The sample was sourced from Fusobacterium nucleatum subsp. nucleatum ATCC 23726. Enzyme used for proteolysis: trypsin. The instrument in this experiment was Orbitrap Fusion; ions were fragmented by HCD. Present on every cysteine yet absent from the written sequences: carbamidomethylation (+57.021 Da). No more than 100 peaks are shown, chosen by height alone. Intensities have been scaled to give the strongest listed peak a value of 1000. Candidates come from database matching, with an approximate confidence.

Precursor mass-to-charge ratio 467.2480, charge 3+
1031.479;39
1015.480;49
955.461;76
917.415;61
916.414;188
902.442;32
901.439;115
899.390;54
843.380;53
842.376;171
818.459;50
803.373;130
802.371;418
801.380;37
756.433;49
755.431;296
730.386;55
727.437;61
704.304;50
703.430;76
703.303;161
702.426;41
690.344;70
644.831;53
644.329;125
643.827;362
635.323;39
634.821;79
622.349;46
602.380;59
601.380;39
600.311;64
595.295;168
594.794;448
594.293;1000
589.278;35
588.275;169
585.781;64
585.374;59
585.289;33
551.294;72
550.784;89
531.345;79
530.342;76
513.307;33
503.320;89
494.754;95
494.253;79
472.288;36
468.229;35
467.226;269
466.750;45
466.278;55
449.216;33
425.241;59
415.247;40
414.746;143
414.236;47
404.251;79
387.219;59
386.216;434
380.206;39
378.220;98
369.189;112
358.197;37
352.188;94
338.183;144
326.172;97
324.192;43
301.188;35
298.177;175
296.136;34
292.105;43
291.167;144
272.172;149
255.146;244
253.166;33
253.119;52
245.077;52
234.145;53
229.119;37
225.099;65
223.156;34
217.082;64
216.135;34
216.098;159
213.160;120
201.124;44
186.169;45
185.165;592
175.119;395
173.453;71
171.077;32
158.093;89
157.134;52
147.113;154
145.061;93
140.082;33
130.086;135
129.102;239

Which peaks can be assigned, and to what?
145.061 int(SG)
158.093 y1-NH3
175.119 y1
185.165 a2
186.169 a2 isotope
213.160 b2
216.098 int(SGA)
255.146 y2-NH3
272.172 y2
369.189 y3-NH3
386.216 y3
387.219 y3 isotope
585.289 y11-H2O 2+
585.781 y11-NH3 2+
588.275 y5
589.278 y5 isotope
594.293 y11 2+
594.794 y11 2+ isotope
595.295 y11 2+ 2nd isotope
634.821 y12-H2O 2+
635.323 y12-H2O 2+ isotope
643.827 y12 2+
644.329 y12 2+ isotope
644.831 y12 2+ 2nd isotope
703.303 y6
704.304 y6 isotope
842.376 y7-NH3
843.380 y7-NH3 isotope
955.461 y8-NH3

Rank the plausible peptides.
IVSGAIRDSDNPR
Match confidence: confident

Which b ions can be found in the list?
b2.

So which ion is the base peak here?
mz=594.293; ion=y11 2+; description=the last 11 residues (SGAIRDSDNPR), charge 2+

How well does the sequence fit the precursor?
The error is +0.4 ppm relative to the theoretical m/z of 467.2478.